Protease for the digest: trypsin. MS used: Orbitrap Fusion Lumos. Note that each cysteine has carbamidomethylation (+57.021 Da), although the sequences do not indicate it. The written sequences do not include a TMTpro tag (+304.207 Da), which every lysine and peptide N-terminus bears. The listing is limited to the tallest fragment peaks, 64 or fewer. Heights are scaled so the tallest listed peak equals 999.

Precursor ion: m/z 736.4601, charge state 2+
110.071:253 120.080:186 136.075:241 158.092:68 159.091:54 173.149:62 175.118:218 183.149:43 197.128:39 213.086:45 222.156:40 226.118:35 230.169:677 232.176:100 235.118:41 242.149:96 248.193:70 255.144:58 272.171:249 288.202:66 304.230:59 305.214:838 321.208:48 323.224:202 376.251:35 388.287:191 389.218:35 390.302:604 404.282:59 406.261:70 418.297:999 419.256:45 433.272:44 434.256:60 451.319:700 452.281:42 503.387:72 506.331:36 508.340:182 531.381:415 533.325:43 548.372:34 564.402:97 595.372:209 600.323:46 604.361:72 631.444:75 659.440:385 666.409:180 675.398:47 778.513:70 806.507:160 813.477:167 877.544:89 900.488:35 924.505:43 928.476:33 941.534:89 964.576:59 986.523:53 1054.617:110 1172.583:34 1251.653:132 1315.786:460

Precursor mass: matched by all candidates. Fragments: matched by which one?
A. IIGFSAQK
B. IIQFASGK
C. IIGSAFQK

Candidate B: IIQFASGK. Totals of matched b and y ions: 5 for A, 13 for B and 5 for C.

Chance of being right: 99%
Fragment assignments:
451.319 y1
508.340 y2
595.372 y3
666.409 y4
813.477 y5
941.534 y6
1054.617 y7
418.297 b1
531.381 b2
659.440 b3
806.507 b4
877.544 b5
964.576 b6
924.505 y6-NH3
390.302 a1
503.387 a2
631.444 a3
778.513 a4
242.149 int(IQ)
389.218 int(IQF)
120.080 F immonium
305.214 cleaved tag